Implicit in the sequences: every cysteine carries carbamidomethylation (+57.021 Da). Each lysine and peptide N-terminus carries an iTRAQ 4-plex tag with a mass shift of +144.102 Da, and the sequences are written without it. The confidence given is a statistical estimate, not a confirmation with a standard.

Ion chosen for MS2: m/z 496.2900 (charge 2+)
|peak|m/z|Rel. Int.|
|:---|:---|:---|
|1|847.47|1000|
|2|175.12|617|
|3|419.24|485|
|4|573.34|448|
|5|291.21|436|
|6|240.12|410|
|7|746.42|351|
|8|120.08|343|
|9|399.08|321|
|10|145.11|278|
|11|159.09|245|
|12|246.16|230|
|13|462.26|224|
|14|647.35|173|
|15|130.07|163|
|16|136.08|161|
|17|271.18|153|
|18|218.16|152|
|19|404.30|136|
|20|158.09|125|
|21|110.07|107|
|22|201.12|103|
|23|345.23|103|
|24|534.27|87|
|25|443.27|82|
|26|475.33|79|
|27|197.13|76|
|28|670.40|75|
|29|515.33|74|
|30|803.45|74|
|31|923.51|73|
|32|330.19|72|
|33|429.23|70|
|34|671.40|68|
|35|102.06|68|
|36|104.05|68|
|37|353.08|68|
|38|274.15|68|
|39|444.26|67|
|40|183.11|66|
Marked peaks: 175.12 -> y1, 419.24 -> y3, 534.27 -> y4, 647.35 -> y5, 746.42 -> y6, 246.16 -> b1, 345.23 -> b2, 573.34 -> b4, 158.09 -> y1-NH3, 271.18 -> y2-NH3, 218.16 -> a1, 104.05 -> Imm-M, 145.11 -> intact tag
Sequence: TVLDMLR [99%]
Modified residues: only the fixed ones
Molecular formula: C40[13C]3H78N11[15N]O12S
Precursor mass error: +0.1 ppm
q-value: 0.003
Protein match: Adenylate kinase isoenzyme 1 (Ak1, Q9R0Y5)
Organism: Mus musculus
Precursor neutral mass: 990.565 Da
Specificity: one end was not made by the enzyme
Residues whose order the peaks leave open: M5-L6

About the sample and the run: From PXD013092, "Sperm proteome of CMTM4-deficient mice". The sample material stems from Mus musculus. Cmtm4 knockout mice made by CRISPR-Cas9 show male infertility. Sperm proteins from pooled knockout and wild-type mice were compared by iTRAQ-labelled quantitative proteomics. The sample: material: sperm; itraq mix: Cmtm4 knockout and wild type. The sample was digested using trypsin. The instrument in this experiment was Q Exactive.